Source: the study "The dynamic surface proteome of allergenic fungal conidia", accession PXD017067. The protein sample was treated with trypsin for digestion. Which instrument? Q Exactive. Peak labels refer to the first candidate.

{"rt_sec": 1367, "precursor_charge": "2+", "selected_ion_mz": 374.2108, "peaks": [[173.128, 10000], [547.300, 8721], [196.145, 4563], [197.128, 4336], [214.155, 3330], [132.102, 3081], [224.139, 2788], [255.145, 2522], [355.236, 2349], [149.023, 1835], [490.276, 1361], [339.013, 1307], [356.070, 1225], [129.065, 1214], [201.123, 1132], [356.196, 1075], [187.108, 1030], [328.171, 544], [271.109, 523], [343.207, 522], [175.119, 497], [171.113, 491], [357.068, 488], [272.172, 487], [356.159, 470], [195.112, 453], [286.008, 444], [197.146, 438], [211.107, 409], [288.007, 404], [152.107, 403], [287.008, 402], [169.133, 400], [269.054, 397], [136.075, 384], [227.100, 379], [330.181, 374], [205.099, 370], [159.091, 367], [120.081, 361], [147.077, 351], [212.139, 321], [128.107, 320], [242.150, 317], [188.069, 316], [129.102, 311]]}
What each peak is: 173.128 a2 | 547.300 y5 | 255.145 y2-NH3 | 490.276 y4 | 201.123 b2 | 343.207 y3 | 175.119 y1 | 171.113 int. LG | 272.172 y2 | 205.099 int. GF | 120.081 immonium F
Leading candidate: SLGFAPR, probability 0.98
PTMs: none | Chemical formula: C34H54N10O9 | Mass error: -0.6 ppm | Share of listed intensity explained: 41% | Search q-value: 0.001 | From protein: Glucooligosaccharide oxidase, putative (AFUA_6G14340, Q4WL94) | Precursor neutral mass: 746.407 Da | Order not fixed by the main ion series: S1-L2